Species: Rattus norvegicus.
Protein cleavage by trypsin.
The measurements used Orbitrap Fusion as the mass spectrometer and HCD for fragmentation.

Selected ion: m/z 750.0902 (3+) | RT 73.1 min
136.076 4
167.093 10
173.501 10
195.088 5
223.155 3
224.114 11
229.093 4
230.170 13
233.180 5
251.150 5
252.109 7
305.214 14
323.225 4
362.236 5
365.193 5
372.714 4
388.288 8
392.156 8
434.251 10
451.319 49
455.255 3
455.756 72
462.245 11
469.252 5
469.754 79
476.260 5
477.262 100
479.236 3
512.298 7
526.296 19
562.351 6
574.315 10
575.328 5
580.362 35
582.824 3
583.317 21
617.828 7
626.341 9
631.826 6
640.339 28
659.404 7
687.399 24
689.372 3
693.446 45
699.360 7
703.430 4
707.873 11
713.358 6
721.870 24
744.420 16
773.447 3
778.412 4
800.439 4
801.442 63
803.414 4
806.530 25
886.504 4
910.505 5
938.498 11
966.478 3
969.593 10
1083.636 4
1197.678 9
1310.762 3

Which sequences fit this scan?
#1 [+304.2071]-GDPIGGHINNYLLEK[+304.2071]: 0.99

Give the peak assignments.
- 136.076: Imm-Y
- 167.093: internal GH-CO
- 195.088: internal GH
- 223.155: internal HI-CO
- 229.093: internal NN
- 251.150: internal HI
- 252.109: internal GGH
- 305.214: cleaved tag
- 362.236: b1
- 365.193: internal HIN
- 392.156: internal NNY
- 451.319: y1
- 462.245: internal PIGGH
- 469.754: b7++
- 477.262: b2
- 479.236: internal HINN
- 526.296: b8++
- 562.351: y2-H2O
- 574.315: b3
- 575.328: internal PIGGHI
- 580.362: y2
- 583.317: b9++
- 631.826: b10-NH3++
- 640.339: b10++
- 659.404: a4
- 687.399: b4
- 693.446: y3
- 713.358: b11-NH3++
- 721.870: b11++
- 744.420: b5
- 773.447: a6
- 778.412: b12++
- 801.442: b6
- 806.530: y4
- 886.504: y13++
- 910.505: a7
- 938.498: b7
- 969.593: y5
- 1083.636: y6
- 1197.678: y7
- 1310.762: y8

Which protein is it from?
Unconventional myosin-Id (Myo1d, Q63357), residues 174 to 188.

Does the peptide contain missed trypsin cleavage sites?
There are none.

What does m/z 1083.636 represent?
mz=1083.636; ion=y6; description=the last 6 residues (NYLLEK), charge 1+